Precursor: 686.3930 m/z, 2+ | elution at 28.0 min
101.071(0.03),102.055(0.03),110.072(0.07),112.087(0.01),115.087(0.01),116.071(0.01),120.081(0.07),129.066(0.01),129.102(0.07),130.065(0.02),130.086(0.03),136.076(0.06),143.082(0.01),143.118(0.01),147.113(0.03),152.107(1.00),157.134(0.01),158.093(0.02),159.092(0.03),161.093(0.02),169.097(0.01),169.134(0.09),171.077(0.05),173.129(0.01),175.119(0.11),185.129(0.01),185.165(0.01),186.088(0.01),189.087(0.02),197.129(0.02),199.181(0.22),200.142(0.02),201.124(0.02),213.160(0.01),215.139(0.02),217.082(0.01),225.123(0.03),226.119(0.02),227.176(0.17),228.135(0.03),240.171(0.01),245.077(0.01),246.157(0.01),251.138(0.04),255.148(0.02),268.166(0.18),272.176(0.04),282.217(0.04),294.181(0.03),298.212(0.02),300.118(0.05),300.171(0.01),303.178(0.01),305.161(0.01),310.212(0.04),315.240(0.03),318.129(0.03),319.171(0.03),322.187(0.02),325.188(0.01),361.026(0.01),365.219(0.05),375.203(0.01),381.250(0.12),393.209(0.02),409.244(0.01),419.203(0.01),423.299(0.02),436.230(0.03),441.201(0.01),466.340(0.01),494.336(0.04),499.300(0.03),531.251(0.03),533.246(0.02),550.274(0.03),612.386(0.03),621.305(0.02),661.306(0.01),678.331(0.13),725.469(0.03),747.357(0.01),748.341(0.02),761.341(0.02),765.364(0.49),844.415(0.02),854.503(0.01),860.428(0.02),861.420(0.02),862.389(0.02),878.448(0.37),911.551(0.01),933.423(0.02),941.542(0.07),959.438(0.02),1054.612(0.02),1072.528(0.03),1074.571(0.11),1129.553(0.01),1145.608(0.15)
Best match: LLAK[Crotonyl]LSGANNFR
Confidence in the match: 0.99
Modified residues: crotonylation on K4
Molecular formula: C62H102N18O17
Monoisotopic mass: 1370.7670 Da
Precursor mass error: +3.2 ppm
Share of listed intensity explained: 50%
Bond coverage: 10 of 11
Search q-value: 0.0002
Ion assignments:
- 175.119: y1+
- 322.187: y2+
- 436.230: y3+
- 550.274: y4+
- 621.305: y5+
- 678.331: y6+
- 765.364: y7+
- 878.448: y8+
- 1074.571: y9+
- 1145.608: y10+
- 227.176: b2+
- 298.212: b3+
- 494.336: b4+
- 158.093: y1-NH3+
- 305.161: y2-NH3+
- 419.203: y3-NH3+
- 533.246: y4-NH3+
- 661.306: y6-NH3+
- 747.357: y7-H2O+
- 748.341: y7-NH3+
- 861.420: y8-NH3+
- 199.181: a2+
- 466.340: a4+
- 101.071: internal GA-CO
- 129.066: internal GA
- 157.134: internal LA-CO
- 173.129: internal LS-CO
- 185.129: internal LA
- 186.088: internal AN
- 201.124: internal LS
- 240.171: internal AK[Crotonyl]-CO
- 268.166: internal AK[Crotonyl]
- 282.217: internal K[Crotonyl]L-CO
- 310.212: internal K[Crotonyl]L
- 381.250: internal LAK[Crotonyl]
- 112.087: imm. R-NH3
- 120.081: imm. F

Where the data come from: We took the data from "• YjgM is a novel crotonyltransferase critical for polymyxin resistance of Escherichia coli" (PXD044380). Derived from Escherichia coli. Sample conditions: material: whole-cell protein; genotype: wild type; extract: crotonyl-lysine peptide enrichment. Proteins were cut into peptides with trypsin. MS instrument: Q Exactive | fragmentation: HCD.